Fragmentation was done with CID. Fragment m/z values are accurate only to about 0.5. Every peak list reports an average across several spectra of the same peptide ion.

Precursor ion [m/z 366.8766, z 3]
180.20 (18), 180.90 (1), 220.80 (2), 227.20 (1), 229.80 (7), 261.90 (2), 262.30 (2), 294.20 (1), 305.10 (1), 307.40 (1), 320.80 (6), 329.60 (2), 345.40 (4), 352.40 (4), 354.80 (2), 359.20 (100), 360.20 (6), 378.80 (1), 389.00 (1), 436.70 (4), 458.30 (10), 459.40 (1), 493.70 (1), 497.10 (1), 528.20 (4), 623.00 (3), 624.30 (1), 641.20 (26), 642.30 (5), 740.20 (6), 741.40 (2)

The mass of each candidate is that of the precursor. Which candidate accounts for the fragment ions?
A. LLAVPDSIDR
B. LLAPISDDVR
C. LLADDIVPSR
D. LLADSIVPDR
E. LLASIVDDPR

LLADDIVPSR, listed as C. Match counts for b and y ions: 3 for A, 5 for B, 11 for C, 3 for D and 3 for E.

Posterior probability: 99%
Fragment annotation:
ion	m/z
y3(2+)	180.20
y4(2+)	229.80
y2	262.30
y3	359.20
y3 M+1	360.20
y8(2+)	436.70
y4	458.30
y4 M+1	459.40
b5	528.20
b6	641.20
b6 M+1	642.30
b7	740.20